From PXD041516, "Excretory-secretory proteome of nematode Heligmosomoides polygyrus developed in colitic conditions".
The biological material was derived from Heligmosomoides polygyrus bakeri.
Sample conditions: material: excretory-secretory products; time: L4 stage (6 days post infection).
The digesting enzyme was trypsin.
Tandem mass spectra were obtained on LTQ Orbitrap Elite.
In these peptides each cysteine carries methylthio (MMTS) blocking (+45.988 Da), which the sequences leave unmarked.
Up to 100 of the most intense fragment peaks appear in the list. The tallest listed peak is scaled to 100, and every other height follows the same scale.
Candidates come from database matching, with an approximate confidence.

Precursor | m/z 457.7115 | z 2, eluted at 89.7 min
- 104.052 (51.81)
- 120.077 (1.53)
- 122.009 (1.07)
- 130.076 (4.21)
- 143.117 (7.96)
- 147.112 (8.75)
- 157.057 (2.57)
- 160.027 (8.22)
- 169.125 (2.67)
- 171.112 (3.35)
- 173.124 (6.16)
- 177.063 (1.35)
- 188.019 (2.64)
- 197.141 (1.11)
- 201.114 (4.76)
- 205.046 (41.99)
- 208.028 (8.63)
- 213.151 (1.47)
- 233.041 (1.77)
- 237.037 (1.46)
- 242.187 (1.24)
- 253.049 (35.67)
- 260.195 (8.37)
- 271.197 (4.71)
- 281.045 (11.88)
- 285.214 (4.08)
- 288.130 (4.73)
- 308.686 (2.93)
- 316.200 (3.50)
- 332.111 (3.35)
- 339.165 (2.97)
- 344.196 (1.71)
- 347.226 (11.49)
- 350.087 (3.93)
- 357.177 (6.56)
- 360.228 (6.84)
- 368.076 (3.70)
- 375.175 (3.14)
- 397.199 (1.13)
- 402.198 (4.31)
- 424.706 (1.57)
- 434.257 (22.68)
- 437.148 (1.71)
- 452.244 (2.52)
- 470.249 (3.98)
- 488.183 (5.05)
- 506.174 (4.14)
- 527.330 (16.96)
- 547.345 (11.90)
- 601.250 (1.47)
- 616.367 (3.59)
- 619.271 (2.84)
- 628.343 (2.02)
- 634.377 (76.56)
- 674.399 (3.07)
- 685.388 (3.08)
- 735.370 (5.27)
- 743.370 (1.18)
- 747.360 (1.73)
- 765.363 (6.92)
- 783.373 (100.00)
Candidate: MCSLSSLK [80%]; or MCSISSLK [20%]
I/L variants: identical fragment masses.
Observed mass: 913.408 Da
Annotation, taking the likeliest candidate:
104.052 imm M
147.112 y1+
237.037 internal-CS
242.187 y2-H2O+
253.049 a2+
260.195 y2+
281.045 b2+
308.686 y6-H2O++
347.226 y3+
368.076 b3+
434.257 y4+
437.148 internal-CSLS
547.345 y5+
616.367 y6-H2O+
634.377 y6+
765.363 y7-H2O+
783.373 y7+